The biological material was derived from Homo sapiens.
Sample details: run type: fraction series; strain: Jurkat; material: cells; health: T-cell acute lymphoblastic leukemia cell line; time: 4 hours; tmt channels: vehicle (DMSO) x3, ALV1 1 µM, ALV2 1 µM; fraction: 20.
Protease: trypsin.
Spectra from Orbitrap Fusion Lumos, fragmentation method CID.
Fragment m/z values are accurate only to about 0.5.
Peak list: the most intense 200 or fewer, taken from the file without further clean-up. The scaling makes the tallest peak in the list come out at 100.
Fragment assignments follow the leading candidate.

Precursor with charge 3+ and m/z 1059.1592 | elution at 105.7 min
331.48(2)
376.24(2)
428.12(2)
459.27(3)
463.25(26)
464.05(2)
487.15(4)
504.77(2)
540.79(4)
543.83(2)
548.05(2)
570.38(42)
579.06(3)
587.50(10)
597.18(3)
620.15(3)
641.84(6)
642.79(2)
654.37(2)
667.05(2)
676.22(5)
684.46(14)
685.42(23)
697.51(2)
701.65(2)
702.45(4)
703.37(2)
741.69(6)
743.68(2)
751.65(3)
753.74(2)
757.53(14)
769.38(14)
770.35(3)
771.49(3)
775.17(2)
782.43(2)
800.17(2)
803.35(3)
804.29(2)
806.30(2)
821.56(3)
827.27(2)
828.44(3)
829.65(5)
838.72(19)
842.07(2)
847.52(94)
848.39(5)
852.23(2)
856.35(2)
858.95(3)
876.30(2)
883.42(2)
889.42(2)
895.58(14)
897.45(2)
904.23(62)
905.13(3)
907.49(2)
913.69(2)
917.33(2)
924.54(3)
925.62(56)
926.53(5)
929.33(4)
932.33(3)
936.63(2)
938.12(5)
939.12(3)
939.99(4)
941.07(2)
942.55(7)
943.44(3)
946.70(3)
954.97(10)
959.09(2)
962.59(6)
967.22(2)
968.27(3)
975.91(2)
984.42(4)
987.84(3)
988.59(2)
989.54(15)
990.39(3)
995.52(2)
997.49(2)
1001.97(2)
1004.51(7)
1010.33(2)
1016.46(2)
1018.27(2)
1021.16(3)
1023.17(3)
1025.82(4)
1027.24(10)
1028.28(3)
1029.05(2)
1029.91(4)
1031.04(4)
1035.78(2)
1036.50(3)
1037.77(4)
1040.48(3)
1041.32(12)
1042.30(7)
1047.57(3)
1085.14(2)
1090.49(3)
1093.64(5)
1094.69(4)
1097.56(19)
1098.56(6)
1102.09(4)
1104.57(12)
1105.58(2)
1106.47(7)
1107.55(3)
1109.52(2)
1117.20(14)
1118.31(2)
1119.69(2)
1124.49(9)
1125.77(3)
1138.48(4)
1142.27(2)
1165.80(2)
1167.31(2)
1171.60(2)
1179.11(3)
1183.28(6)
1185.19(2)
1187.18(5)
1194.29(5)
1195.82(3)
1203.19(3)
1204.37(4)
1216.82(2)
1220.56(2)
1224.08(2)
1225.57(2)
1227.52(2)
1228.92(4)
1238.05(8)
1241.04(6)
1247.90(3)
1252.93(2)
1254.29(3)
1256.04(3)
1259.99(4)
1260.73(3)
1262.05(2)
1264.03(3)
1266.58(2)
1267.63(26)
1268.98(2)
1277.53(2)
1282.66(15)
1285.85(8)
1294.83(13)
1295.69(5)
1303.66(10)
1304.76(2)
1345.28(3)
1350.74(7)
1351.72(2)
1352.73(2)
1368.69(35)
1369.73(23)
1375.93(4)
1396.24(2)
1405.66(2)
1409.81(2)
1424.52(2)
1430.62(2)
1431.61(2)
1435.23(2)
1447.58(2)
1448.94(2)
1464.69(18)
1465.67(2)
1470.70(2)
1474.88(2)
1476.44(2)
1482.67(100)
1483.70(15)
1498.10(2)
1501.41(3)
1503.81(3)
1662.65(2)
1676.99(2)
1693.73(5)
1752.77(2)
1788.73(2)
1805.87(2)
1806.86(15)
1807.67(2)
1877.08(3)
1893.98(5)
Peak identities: [(570.38, "y3"), (684.46, "y4"), (828.44, "y6"), (925.62, "y7"), (463.25, "y7^2"), (1097.56, "y9"), (1225.57, "y10"), (1282.66, "y11"), (954.97, "y17^2"), (1187.18, "y20^2"), (459.27, "b2"), (587.50, "b3"), (702.45, "b4"), (803.35, "b5"), (989.54, "b6"), (1104.57, "b7"), (1267.63, "b8"), (1368.69, "b9"), (1482.67, "b10"), (1693.73, "b12"), (1806.86, "b13"), (904.23, "b13^2"), (1893.98, "b14"), (1303.66, "b22^2"), (1464.69, "b10-H2O"), (1117.20, "b18-H2O^2"), (1294.83, "b22-H2O^2"), (685.42, "y12^2 or b4-NH3"), (838.72, "y15-H2O^2 or b12-H2O^2"), (847.52, "y15^2 or b12^2"), (703.37, "b4+i"), (804.29, "b5+i"), (926.53, "y7+i"), (990.39, "b6+i"), (1098.56, "y9+i"), (1105.58, "b7+i"), (1483.70, "b10+i"), (1807.67, "b13+i")]
Leading candidate: (+229.16)-NDQDTWDYTNPNLSGQGDPGSNPN(-17.03)K(+229.16), 70%